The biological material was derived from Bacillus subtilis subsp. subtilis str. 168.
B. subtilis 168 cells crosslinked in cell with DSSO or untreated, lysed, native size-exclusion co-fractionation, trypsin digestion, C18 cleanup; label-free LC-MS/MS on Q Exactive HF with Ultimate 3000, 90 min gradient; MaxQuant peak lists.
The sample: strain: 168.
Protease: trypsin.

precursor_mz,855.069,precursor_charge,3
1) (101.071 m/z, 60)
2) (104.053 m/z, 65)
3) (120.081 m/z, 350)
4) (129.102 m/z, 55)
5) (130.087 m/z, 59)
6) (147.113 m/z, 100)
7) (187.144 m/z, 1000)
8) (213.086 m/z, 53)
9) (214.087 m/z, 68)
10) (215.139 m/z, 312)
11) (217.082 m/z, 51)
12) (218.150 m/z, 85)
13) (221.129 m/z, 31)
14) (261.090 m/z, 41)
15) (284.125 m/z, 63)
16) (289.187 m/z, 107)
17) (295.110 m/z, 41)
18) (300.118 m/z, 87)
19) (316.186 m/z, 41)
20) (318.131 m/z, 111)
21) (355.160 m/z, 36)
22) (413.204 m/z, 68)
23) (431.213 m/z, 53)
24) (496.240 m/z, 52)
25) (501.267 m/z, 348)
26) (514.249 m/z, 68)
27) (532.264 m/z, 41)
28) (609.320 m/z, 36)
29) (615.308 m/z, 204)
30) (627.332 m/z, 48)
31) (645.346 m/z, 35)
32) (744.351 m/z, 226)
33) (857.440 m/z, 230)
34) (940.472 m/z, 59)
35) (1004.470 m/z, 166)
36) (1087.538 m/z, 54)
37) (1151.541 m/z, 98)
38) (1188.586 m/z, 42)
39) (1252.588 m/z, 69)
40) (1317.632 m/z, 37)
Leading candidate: TITDTLFSTAMETFM[Oxidation]LENPDAAK (confidence 0.99)
Chemical formula: C111H175N25O40S2 | Monoisotopic mass: 2562.1870 Da | Organism: Bacillus subtilis
Ion assignments: 104.053 = immonium M, 120.081 = immonium F, 129.102 = y1-H2O, 130.087 = y1-NH3, 147.113 = y1, 187.144 = a2, 213.086 = internal PD, 215.139 = b2, 217.082 = internal TD, 218.150 = y2, 261.090 = internal ME, 284.125 = internal PDA, 289.187 = y3, 295.110 = internal FM[Oxidation], 300.118 = internal TDT-H2O, 316.186 = b3, 318.131 = internal TDT, 355.160 = internal PDAA, 413.204 = b4-H2O, 431.213 = b4, 501.267 = y5, 514.249 = b5-H2O, 532.264 = b5, 615.308 = y6, 627.332 = b6-H2O, 645.346 = b6, 744.351 = y7, 857.440 = y8, 940.472 = y9-CH4SO, 1004.470 = y9, 1087.538 = y10-CH4SO, 1151.541 = y10, 1188.586 = y11-CH4SO, 1252.588 = y11, 1317.632 = y12-CH4SO